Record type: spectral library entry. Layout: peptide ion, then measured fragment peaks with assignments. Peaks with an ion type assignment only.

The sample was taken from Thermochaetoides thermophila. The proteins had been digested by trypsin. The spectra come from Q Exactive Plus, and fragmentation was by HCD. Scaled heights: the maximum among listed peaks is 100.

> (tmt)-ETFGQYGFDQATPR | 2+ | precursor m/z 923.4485
Masse 120.080 Int. 7 immonium F
Masse 136.075 Int. 9 immonium Y
Masse 158.092 Int. 5 y1-NH3
Masse 175.118 Int. 16 y1
Masse 199.107 Int. 5 internal TP
Masse 230.169 Int. 66 intact tag
Masse 255.144 Int. 45 y2-NH3
Masse 272.171 Int. 29 y2
Masse 331.217 Int. 26 a1
Masse 356.191 Int. 5 y3-NH3
Masse 359.212 Int. 52 b1
Masse 432.265 Int. 13 a2
Masse 444.254 Int. 8 y4
Masse 460.259 Int. 23 b2
Masse 554.300 Int. 8 y5-H2O
Masse 572.314 Int. 100 y5
Masse 579.332 Int. 14 a3
Masse 607.326 Int. 23 b3
Masse 664.348 Int. 15 b4
Masse 687.342 Int. 6 y6
Masse 764.411 Int. 14 a5
Masse 792.408 Int. 54 b5
Masse 891.423 Int. 19 y8
Masse 914.443 Int. 41 prec-H2O++
Masse 927.475 Int. 7 a6
Masse 955.467 Int. 30 b6
Masse 995.463 Int. 6 b7-NH3
Masse 1012.497 Int. 19 b7
Masse 1054.492 Int. 29 y9
Masse 1131.561 Int. 5 a8
Masse 1159.562 Int. 11 b8
Masse 1239.572 Int. 38 y11
Masse 1256.579 Int. 5 b9-H2O
Masse 1257.565 Int. 6 b9-NH3
Masse 1274.586 Int. 73 b9
Masse 1386.641 Int. 27 y12
Masse 1402.646 Int. 8 b10
Masse 1473.673 Int. 10 b11
Masse 1487.688 Int. 29 y13
Masse 1574.723 Int. 6 b12
Match confidence: firm

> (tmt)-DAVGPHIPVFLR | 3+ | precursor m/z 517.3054
Masse 110.071 Int. 14 immonium H
Masse 120.081 Int. 8 immonium F
Masse 158.092 Int. 1 y1-NH3
Masse 169.133 Int. 3 internal PV-CO
Masse 175.119 Int. 9 y1
Masse 197.128 Int. 4 internal PV
Masse 207.124 Int. 4 internal PH-CO
Masse 230.170 Int. 9 intact tag
Masse 233.164 Int. 1 internal FL-CO
Masse 235.119 Int. 2 internal PH
Masse 261.159 Int. 1 internal FL
Masse 271.176 Int. 1 y2-NH3
Masse 316.199 Int. 3 y5++
Masse 344.196 Int. 5 internal PVF
Masse 388.239 Int. 2 a2
Masse 394.714 Int. 2 b6-H2O++
Masse 403.720 Int. 44 b6++
Masse 416.234 Int. 6 b2
Masse 418.244 Int. 4 y3-NH3
Masse 435.271 Int. 4 y3
Masse 457.279 Int. 1 internal IPVF
Masse 460.263 Int. 4 b7++
Masse 487.308 Int. 2 a3
Masse 515.305 Int. 5 b3
Masse 534.339 Int. 4 y4
Masse 572.323 Int. 68 b4
Masse 614.367 Int. 6 y5-NH3
Masse 631.391 Int. 100 y5
Masse 669.377 Int. 14 b5
Masse 744.476 Int. 13 y6
Masse 778.440 Int. 3 a6
Masse 806.434 Int. 9 b6
Masse 881.534 Int. 4 y7
Match confidence: firm